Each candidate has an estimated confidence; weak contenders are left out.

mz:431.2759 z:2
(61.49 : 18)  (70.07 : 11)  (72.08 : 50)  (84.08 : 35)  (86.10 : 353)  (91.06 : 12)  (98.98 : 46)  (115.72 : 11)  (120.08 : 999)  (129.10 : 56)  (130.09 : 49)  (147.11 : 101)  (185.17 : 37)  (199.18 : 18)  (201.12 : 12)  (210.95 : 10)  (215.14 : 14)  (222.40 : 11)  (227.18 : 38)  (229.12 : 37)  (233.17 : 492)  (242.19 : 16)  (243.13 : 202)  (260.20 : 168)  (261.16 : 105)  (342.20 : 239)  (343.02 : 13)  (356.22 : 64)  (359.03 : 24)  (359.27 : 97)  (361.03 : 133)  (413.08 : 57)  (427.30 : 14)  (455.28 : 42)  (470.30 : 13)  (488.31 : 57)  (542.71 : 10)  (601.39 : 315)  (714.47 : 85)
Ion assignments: 72.08 = imm V, 84.08 = imm K-NH3, 86.10 = imm L/I, 120.08 = imm F, 129.10 = y1-H2O, 130.09 = y1-NH3, 147.11 = y1, 199.18 = internal LL-CO, 201.12 = internal EV-CO, 215.14 = internal LE-CO, 227.18 = internal LL, 229.12 = internal EV, 233.17 = a2, 242.19 = y2-H2O, 243.13 = internal LE, 260.20 = y2, 261.16 = b2, 342.20 = internal LEV, 356.22 = internal LLE, 359.27 = y3, 455.28 = internal LLEV, 470.30 = y4-H2O, 488.31 = y4, 601.39 = y5, 714.47 = y6
Peptide: FLLEVIK, 0.99
Molecular formula: C43H72N8O10
Theoretical neutral mass: 860.5371 Da
Precursor mass error: +0.1 ppm
Intensity explained: 90%
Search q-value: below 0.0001
Order taken from the database: none

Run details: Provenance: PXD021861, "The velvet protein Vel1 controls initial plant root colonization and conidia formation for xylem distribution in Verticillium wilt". The specimen is from Verticillium dahliae JR2. Mycelium grown 72 h in potato dextrose medium; lysate GFP-Trap pull-down, glycine elution, chloroform-methanol precipitation, RapiGest, trypsin digestion, StageTip cleanup; nanoLC on PepMap C18 50 cm column, Q Exactive HF, HCD, label-free quantification. The sample: strain: JR2; material: mycelium; medium: potato dextrose medium; time: 72 h growth; extract: GFP-Trap affinity pull-down. enzyme=trypsin. Run on Q Exactive HF. Fragment peaks have been charge-reduced to 1+ wherever their charge could be determined.